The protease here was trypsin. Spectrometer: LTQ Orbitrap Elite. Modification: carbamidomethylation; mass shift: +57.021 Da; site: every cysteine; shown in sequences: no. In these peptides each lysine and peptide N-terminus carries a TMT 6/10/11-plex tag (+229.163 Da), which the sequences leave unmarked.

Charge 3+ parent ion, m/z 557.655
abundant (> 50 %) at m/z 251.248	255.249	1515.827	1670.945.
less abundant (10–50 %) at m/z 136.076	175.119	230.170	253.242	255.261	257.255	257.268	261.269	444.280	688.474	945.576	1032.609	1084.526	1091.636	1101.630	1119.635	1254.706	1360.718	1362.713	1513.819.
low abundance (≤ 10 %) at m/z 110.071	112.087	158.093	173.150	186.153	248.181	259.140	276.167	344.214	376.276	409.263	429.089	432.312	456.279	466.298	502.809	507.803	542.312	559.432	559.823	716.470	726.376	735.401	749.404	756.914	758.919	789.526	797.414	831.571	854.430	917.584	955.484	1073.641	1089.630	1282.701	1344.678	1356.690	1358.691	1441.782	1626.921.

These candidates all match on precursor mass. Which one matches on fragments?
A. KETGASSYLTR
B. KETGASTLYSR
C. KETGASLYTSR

Best fit: A

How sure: firm, 99%
Fragment assignments:
  175.119 y1
  276.167 y2
  726.376 y6
  797.414 y7
  854.430 y8
  955.484 y9
  1084.526 y10
  716.470 b2
  409.263 b3 2+
  945.576 b5
  1032.609 b6
  1119.635 b7
  1282.701 b8
  158.093 y1-NH3
  259.140 y2-NH3
  507.803 b6-H2O 2+
  1101.630 b7-H2O
  559.432 a1
  688.474 a2
  789.526 a3
  917.584 a5
  1254.706 a8
  1670.945 p
  112.087 imm. R-NH3
  136.076 imm. Y
  230.170 whole tag